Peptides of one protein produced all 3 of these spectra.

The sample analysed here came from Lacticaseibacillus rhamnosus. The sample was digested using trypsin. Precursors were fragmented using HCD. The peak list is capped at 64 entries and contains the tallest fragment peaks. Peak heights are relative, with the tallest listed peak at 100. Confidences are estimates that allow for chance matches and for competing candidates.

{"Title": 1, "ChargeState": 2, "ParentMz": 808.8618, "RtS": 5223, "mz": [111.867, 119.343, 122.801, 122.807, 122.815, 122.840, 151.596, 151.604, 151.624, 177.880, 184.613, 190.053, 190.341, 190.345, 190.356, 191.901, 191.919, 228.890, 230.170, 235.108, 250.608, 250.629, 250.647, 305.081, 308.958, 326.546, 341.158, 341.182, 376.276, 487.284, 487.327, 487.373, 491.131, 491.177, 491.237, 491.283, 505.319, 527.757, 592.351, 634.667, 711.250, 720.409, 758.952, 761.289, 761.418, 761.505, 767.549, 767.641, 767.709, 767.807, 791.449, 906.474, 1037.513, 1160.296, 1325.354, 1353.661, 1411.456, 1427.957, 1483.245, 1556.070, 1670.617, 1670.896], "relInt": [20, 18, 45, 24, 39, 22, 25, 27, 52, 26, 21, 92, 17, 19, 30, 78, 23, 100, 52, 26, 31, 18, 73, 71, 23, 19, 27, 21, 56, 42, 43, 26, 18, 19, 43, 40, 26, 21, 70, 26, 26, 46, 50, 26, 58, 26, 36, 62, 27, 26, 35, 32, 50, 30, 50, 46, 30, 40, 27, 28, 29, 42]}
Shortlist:
  [Acetyl]-M[Oxidation]DFQMDAQSEK[TMT6plex] (confident, 99%)
Ion assignments:
190.053: b1
230.170: whole tag
305.081: b2
376.276: y1
505.319: y2
592.351: y3
711.250: b5
720.409: y4
791.449: y5
906.474: y6
1037.513: y7

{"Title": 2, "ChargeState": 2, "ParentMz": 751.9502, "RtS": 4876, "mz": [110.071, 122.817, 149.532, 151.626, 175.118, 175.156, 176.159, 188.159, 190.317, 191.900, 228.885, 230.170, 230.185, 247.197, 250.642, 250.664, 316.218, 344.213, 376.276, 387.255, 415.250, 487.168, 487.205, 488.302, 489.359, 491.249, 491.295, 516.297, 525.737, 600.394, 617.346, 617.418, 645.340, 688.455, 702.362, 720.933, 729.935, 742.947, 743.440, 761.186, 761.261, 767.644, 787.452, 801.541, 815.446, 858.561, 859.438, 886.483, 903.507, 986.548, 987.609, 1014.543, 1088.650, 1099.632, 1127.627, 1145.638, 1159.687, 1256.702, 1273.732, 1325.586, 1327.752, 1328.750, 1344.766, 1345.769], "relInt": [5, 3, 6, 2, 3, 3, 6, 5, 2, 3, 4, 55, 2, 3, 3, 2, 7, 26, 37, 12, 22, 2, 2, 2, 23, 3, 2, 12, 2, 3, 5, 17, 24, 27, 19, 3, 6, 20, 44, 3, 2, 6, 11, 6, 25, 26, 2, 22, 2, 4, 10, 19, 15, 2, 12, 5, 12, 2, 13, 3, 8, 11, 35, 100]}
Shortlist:
  [TMT6plex]-NATEGIAQLK[TMT6plex] (confident, 99%)
Ion assignments:
230.170: whole tag
316.218: a1
344.213: b1
376.276: y1
387.255: a2
415.250: b2
488.302: a3
489.359: y2
516.297: b3
600.394: y3-NH3
617.346: a4
617.418: y3
645.340: b4
688.455: y4
702.362: b5
742.947: precursor-H2O^2
743.440: precursor-NH3^2
787.452: a6
801.541: y5
815.446: b6
858.561: y6
886.483: b7
986.548: a8
987.609: y7
1014.543: b8
1088.650: y8
1099.632: a9
1127.627: b9
1159.687: y9

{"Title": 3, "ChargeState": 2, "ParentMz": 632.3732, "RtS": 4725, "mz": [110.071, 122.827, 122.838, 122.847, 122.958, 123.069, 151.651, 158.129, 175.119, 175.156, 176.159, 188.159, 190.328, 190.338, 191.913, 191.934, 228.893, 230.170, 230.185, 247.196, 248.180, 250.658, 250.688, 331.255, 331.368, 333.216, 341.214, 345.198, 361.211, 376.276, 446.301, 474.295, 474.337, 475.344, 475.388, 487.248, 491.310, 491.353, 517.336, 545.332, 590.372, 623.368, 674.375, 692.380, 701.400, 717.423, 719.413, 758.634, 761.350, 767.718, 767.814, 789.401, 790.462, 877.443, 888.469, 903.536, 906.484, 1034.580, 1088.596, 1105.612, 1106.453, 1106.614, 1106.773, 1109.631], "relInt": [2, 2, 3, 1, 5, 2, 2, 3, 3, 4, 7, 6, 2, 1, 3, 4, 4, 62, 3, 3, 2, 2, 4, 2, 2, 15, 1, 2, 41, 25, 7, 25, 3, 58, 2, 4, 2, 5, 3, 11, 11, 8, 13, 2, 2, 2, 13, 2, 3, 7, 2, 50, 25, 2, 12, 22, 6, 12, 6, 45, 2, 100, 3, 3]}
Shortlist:
  [TMT6plex]-MIAEDVK[TMT6plex] (confident, 99%)
Ion assignments:
230.170: whole tag
333.216: a1
361.211: b1
376.276: y1
446.301: a2
474.295: b2
475.344: y2
517.336: a3
545.332: b3
590.372: y3
623.368: precursor-H2O^2
674.375: b4
701.400: y4-H2O
719.413: y4
789.401: b5
888.469: b6
903.536: y6

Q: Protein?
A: Cell division protein FtsZ (ftsZ, A0A508Z3R2).

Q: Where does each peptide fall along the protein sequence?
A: MDFQMDAQSEK (1-11), MIAEDVK (31-37), NATEGIAQLK (147-156).

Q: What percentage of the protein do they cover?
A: The covered part amounts to 28 of 421 residues (7%).